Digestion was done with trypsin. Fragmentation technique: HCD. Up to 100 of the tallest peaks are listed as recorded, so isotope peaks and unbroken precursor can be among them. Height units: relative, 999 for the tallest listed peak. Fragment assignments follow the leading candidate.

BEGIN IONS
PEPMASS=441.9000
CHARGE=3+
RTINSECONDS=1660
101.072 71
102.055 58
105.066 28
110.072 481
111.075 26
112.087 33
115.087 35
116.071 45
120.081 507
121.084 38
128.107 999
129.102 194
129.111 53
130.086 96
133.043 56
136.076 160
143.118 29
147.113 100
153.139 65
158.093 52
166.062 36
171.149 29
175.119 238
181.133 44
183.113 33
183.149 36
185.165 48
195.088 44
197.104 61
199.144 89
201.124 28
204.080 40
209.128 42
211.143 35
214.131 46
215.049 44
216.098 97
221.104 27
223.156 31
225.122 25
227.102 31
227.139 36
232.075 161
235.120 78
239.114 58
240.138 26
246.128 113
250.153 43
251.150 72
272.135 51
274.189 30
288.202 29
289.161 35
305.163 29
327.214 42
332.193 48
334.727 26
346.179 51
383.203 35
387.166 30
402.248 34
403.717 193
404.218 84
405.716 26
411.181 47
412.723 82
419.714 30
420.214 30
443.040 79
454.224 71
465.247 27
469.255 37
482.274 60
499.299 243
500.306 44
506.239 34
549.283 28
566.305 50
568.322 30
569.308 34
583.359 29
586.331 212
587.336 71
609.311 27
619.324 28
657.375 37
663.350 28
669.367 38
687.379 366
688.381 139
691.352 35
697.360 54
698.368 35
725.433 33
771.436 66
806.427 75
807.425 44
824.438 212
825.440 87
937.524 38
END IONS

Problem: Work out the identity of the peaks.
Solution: 175.119 is y1 | 289.161 is y2 | 402.248 is y3 | 499.299 is y4 | 250.153 is y4^2+ | 586.331 is y5 | 687.379 is y6 | 824.438 is y7 | 412.723 is y7^2+ | 937.524 is y8 | 549.283 is y9^2+ | 227.139 is b2 | 387.166 is b3 | 158.093 is y1-NH3 | 272.135 is y2-NH3 | 482.274 is y4-NH3 | 568.322 is y5-H2O | 569.308 is y5-NH3 | 669.367 is y6-H2O | 806.427 is y7-H2O | 403.717 is y7-H2O^2+ | 209.128 is b2-H2O | 128.107 is a1 | 199.144 is a2 | 183.149 is internal PL-CO | 204.080 is internal AC[Carbamidomethyl]-CO | 211.143 is internal PL | 221.104 is internal HT-H2O | 223.156 is internal IH-CO | 232.075 is internal AC[Carbamidomethyl] | 239.114 is internal HT | 251.150 is internal IH | 411.181 is internal C[Carbamidomethyl]IH | 110.072 is H immonium | 112.087 is R-NH3 immonium | 133.043 is C(cam) immonium | 111.075 is H immonium 13C | 129.111 is a1 13C | 404.218 is y7-H2O^2+ 13C | 500.306 is y4 13C | 587.336 is y5 13C | 688.381 is y6 13C | 807.425 is y7-H2O 13C | 825.440 is y7 13C

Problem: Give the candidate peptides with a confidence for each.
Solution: [Acetyl]-LAC[Carbamidomethyl]IHTSPLNR
Estimated confidence: very high, 99%
Lower-ranked matches: -

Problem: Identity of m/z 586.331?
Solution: Ion: y5. m/z: 586.331. Corresponds to the last 5 residues (SPLNR), charge 1+.

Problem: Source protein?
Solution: Sperm acrosome membrane-associated protein 1 (SPACA1, Q9HBV2), residues 136 to 146.

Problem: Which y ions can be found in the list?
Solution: y1, y2, y3, y4, y5, y6, y7, y8 and y9.